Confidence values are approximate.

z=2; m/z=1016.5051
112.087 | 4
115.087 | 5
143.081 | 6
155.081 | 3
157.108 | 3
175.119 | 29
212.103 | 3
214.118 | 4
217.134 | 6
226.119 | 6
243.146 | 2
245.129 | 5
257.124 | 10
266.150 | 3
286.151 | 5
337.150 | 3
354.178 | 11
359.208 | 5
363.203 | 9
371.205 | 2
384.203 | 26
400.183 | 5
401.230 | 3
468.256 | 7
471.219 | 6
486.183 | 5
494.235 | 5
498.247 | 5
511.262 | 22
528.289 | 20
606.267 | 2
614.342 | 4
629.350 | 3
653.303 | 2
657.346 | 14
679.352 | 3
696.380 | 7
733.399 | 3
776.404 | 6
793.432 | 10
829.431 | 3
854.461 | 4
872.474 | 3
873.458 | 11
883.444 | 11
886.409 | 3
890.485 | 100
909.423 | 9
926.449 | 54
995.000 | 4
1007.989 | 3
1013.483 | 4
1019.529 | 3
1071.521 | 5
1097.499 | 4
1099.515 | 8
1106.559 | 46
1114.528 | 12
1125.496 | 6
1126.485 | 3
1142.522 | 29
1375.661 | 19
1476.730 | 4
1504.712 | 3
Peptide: [+43.0058]-VNPFRPGDSEPPPAPGAQR 0.99
Calculated monoisotopic mass: 2030.9922 Da; Precursor error: +1.7 ppm; Share of listed intensity explained: 80%; Neutral mass: 2030.996 Da
Peaks accounted for: 112.087 (R-NH3 immonium), 115.087 (a1), 143.081 (b1), 155.081 (internal PG), 157.108 (y1-H2O), 175.119 (y1), 212.103 (internal NP), 217.134 (internal PF-CO), 226.119 (internal APG), 245.129 (internal PF), 257.124 (b2), 266.150 (internal PPA), 286.151 (y2-NH3), 337.150 (b3-NH3), 354.178 (b3), 363.203 (internal PPPA), 401.230 (internal PFR), 486.183 (internal PGDSE), 511.262 (y5-NH3), 528.289 (y5), 629.350 (a5), 657.346 (b5), 679.352 (y7-NH3), 696.380 (y7), 776.404 (y8-NH3), 793.432 (y8), 873.458 (y9-NH3), 890.485 (y9), 909.423 (b8-NH3), 926.449 (b8), 1007.989 (prec-NH3++), 1013.483 (b9), 1019.529 (y10), 1106.559 (y11), 1114.528 (a10), 1125.496 (b10-NH3), 1142.522 (b10), 1375.661 (y14), 1476.730 (a14), 1504.712 (b14)

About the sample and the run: The sample analysed here came from Homo sapiens. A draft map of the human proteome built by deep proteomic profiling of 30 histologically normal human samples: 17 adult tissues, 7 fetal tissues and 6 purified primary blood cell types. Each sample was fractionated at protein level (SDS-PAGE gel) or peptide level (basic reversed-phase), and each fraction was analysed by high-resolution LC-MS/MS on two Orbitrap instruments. Conditions of this sample: clinical group: histologically normal; time: adult; material: platelets; extract: basic reversed-phase peptide fractionation; method: basic reversed-phase fractionation, LTQ Orbitrap Velos; fraction: 04. The proteins were cleaved with trypsin. Fragment ions were generated by HCD.